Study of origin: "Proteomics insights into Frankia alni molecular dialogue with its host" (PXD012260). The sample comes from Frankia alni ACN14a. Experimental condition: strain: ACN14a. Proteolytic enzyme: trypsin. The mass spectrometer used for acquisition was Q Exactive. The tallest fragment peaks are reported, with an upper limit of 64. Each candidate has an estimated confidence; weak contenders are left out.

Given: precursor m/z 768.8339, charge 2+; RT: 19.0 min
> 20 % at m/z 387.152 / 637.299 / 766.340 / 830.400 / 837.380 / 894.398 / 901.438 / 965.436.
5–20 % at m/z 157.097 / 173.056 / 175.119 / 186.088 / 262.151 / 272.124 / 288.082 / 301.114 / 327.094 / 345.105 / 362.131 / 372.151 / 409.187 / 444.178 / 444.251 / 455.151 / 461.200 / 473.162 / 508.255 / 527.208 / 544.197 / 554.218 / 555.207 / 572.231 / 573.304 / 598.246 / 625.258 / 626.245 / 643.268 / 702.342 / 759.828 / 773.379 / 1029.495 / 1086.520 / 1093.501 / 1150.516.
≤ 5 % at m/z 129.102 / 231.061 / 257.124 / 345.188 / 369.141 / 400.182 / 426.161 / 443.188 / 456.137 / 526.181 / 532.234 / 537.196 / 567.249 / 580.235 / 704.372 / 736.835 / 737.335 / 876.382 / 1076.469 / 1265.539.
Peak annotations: 129.102 = a2 | 157.097 = b2 | 173.056 = internal GD | 175.119 = y1 | 186.088 = internal GQ | 231.061 = internal DD | 257.124 = internal GQA | 262.151 = y2 | 272.124 = b3 | 288.082 = internal GDD | 301.114 = internal DGQ | 345.105 = internal GDDG | 345.188 = y3-CH4SO | 369.141 = b4-H2O | 372.151 = internal DGQA | 387.152 = b4 | 409.187 = y3 | 426.161 = b5-H2O | 508.255 = y4 | 554.218 = b6-H2O | 555.207 = b6-NH3 | 567.249 = y11-NH3++ | 572.231 = b6 | 573.304 = y5-CH4SO | 625.258 = b7-H2O | 626.245 = b7-NH3 | 637.299 = y5 | 643.268 = b7 | 702.342 = y6-CH4SO | 736.835 = parent-CH4SO++ | 737.335 = parent-CH4SO++ iso1 | 759.828 = parent-H2O++ | 766.340 = y6 | 773.379 = y7-CH4SO | 830.400 = y8-CH4SO | 837.380 = y7 | 876.382 = y8-H2O | 894.398 = y8 | 901.438 = y9-CH4SO | 965.436 = y9 | 1029.495 = y10-CH4SO | 1076.469 = y10-NH3 | 1086.520 = y11-CH4SO | 1093.501 = y10 | 1150.516 = y11 | 1265.539 = y12
Proposed peptide: VGDDGQAGAEEVM(ox)SR, high
Mods: oxidation on M13 | Chemical formula: C59H97N19O27S | Explained intensity: 87% | Backbone bonds with an ion: 13 of 14 | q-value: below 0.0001 | From protein: Glutamyl-tRNA(Gln) amidotransferase subunit A (gatA, Q0RDI2) | Position in protein: 359-373 | Taxon: Frankia alni | Precursor neutral mass: 1535.653 Da